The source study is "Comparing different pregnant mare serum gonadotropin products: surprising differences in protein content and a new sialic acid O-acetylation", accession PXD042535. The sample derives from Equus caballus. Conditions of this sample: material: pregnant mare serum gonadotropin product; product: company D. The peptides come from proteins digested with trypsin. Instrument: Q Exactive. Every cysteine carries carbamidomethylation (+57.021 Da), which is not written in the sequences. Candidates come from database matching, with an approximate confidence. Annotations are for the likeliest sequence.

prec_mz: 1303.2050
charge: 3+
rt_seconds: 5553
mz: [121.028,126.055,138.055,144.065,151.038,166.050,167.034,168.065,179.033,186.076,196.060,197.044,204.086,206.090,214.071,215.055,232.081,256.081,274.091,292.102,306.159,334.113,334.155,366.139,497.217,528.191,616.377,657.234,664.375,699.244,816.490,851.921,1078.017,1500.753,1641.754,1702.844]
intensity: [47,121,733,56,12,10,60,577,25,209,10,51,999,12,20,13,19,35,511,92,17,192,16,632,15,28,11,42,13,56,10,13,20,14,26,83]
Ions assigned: none
Rank 1: not identified
Measured neutral mass: 3906.593 Da